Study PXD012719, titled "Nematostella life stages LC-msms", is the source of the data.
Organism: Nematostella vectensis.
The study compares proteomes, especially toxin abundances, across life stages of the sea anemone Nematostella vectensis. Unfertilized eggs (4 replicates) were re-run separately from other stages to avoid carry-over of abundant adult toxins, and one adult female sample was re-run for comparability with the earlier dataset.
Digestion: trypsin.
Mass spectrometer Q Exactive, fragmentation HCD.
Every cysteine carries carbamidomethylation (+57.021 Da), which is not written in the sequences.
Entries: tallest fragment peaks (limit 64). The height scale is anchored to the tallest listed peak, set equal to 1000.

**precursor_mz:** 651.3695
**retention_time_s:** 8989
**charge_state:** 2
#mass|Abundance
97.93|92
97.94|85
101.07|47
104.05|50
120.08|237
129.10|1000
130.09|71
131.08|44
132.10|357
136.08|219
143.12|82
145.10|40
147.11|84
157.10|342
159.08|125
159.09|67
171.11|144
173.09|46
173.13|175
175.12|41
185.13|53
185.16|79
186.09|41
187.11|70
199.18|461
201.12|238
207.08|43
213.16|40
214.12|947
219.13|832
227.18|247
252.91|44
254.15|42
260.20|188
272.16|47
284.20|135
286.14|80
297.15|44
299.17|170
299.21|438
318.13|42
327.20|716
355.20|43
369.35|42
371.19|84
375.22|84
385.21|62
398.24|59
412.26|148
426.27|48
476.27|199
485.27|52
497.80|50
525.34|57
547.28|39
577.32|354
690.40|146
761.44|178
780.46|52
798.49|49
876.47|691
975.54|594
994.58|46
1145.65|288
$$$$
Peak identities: 147.11: y1, 260.20: y2, 375.22: y3, 476.27: y4, 577.32: y5, 690.40: y6, 761.44: y7, 876.47: y8, 975.54: y9, 1145.65: y11, 157.10: b1, 214.12: b2, 327.20: b3, 426.27: b4, 130.09: y1-NH3, 129.10: a1, 299.21: a3, 143.12: int. GL-CO, 171.11: int. GL, 185.13: int. AI, 185.16: int. LV-CO, 213.16: int. LV, 286.14: int. VDA, 318.13: int. TTD, 385.21: int. GLVD
Ranked matches:
* (+43.01)-IGLVDAITTDLK (confidence 0.90)
Modified residues: carbamylation on the N-terminus; Molecular formula: C57H100N14O20; Monoisotopic mass: 1300.7238 Da; Residues the ladder does not order: none